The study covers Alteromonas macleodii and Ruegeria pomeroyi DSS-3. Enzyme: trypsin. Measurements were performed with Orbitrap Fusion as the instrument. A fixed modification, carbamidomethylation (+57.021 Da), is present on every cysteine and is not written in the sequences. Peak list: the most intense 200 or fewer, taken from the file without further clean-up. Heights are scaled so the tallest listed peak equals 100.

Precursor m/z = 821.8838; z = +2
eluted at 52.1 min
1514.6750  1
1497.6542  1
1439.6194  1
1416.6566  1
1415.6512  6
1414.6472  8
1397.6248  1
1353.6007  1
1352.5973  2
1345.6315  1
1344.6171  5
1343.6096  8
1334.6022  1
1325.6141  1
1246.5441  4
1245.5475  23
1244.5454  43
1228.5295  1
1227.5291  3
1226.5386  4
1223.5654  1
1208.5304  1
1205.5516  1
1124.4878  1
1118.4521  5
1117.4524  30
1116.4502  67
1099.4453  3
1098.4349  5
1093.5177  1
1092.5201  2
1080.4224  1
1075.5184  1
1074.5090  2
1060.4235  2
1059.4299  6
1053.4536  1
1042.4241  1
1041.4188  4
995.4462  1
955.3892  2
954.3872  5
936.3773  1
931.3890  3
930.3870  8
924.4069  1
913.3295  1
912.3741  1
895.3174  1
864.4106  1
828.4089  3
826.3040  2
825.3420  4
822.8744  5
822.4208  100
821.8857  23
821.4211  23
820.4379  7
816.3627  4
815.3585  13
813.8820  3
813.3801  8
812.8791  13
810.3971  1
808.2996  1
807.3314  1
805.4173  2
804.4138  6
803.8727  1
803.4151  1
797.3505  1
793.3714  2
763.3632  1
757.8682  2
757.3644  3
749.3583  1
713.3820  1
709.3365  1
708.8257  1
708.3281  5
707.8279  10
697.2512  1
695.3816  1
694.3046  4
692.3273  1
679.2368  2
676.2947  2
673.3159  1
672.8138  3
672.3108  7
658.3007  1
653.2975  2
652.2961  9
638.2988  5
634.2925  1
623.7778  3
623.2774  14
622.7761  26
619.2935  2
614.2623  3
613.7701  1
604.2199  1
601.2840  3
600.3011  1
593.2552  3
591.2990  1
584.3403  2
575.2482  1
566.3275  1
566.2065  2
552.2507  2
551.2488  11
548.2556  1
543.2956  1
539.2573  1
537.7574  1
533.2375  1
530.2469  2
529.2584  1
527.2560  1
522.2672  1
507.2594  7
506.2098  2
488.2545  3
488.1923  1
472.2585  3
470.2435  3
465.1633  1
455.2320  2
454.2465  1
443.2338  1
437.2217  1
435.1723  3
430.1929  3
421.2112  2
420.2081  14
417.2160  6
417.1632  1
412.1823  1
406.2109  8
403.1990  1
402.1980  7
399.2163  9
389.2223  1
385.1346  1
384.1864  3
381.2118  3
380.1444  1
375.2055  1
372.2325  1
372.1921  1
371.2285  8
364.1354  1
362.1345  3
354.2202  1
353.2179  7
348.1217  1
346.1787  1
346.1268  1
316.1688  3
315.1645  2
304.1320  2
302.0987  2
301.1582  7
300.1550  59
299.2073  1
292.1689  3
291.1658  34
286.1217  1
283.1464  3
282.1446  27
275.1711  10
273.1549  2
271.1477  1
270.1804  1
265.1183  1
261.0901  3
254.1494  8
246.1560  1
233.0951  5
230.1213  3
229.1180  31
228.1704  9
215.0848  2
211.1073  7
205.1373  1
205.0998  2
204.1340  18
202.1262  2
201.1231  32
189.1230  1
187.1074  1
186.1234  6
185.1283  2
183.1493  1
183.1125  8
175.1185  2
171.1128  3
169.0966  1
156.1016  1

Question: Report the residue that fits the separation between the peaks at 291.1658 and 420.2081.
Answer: The observed gap, 129.0423, agrees with the residue mass of glutamate (E), 129.0426.

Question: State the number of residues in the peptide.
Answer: 15 residues long.

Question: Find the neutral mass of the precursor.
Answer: Multiplying (m/z − 1.00728) by 2 gives a neutral mass of 1641.753 Da.

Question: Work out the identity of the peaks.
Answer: y2 (204.1340); y3 (291.1658); y4 (420.2081); y5 (551.2488); y6 (652.2961); y7 (815.3585); y8 (930.3870); y9 (1059.4299); y10 (1116.4502); y11 (1244.5454); y11++ (622.7761); y12 (1343.6096); y12++ (672.3108); y13 (1414.6472); y13++ (707.8279); y14++ (757.3644); b2 (229.1180); b3 (300.1550); b6 (584.3403); b7 (713.3820); b8 (828.4089); b10 (1092.5201); b11 (1223.5654); b12 (1352.5973); y2-H2O (186.1234); y2-NH3 (187.1074); y3-H2O (273.1549); y4-H2O (402.1980); y5-H2O (533.2375); y7-H2O (797.3505); y8-H2O (912.3741); y9-H2O (1041.4188); y10-H2O (1098.4349); y11-H2O (1226.5386); y11-H2O++ (613.7701); y11-NH3++ (614.2623); y12-H2O (1325.6141); y13-NH3 (1397.6248); b2-H2O (211.1073); b3-H2O (282.1446); b4-H2O (381.2118); b6-H2O (566.3275); b8-H2O (810.3971); b10-H2O (1074.5090); b10-H2O++ (537.7574); b11-H2O (1205.5516); b12-H2O (1334.6022); a2 (201.1231); p-H2O++ (812.8791); p++ (821.8857); int VA (171.1128); int TM-CO (205.0998); int TM-H2O (215.0848); int VK (228.1704); int TM (233.0951); int ME (261.0901); int YT (265.1183); int VAV (270.1804); int AVK (299.2073); int GED (302.0987); int KGE (315.1645); int MES (348.1217); int TME (362.1345); int DYT (380.1444); int KGED (430.1929); int GEDY (465.1633); a2 iso1 (202.1262); y2 iso1 (205.1373); b2 iso1 (230.1213); b3-H2O iso1 (283.1464); y3 iso1 (292.1689); b3 iso1 (301.1582); y4-H2O iso1 (403.1990); y4 iso1 (421.2112); y5 iso1 (552.2507); y11++ iso1 (623.2774); y11++ iso2 (623.7778); y6 iso1 (653.2975); y12++ iso1 (672.8138); y12++ iso2 (673.3159); y13++ iso1 (708.3281); y13++ iso2 (708.8257); y14++ iso1 (757.8682); p-H2O++ iso1 (813.3801); p-H2O++ iso2 (813.8820); y7 iso1 (816.3627); y8 iso1 (931.3890); y9-H2O iso1 (1042.4241); b10-H2O iso1 (1075.5184); b10 iso1 (1093.5177); y10-H2O iso1 (1099.4453); y10 iso1 (1117.4524); y10 iso2 (1118.4521); y11 iso1 (1245.5475); y11 iso2 (1246.5441); y12 iso1 (1344.6171); y12 iso2 (1345.6315); b12 iso1 (1353.6007); y13 iso1 (1415.6512); y13 iso2 (1416.6566)

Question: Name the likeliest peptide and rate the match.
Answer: EVAVKGEDYTMESGK [near certain, 99%]

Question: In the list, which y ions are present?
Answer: y2, y3, y4, y5, y6, y7, y8, y9, y10, y11, y12, y13 and y14.